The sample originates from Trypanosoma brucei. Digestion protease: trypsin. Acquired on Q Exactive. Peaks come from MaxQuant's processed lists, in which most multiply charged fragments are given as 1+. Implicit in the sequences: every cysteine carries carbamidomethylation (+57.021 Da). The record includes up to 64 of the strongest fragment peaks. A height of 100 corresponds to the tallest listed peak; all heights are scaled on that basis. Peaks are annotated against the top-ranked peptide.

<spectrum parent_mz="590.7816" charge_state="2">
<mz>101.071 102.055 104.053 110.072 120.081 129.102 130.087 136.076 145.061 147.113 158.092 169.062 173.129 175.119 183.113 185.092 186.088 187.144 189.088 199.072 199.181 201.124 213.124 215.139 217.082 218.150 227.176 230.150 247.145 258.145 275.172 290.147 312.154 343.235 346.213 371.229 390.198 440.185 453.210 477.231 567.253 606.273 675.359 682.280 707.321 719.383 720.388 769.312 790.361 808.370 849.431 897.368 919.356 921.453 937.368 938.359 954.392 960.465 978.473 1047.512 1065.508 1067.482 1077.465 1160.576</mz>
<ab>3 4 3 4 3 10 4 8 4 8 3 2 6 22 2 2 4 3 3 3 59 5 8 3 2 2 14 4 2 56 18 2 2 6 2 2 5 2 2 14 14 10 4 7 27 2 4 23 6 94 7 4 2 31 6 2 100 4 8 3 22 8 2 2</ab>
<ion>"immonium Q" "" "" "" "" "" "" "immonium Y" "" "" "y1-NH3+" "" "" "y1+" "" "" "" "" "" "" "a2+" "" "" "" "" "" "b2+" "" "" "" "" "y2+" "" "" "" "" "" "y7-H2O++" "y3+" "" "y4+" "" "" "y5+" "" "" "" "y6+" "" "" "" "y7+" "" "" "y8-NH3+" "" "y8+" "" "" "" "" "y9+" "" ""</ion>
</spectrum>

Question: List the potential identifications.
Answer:
1) LIGQSDNYDR (confidence 0.99)

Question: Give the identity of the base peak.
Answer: m/z 954.392, ion y8+, the last 8 residues (GQSDNYDR), charge 1+.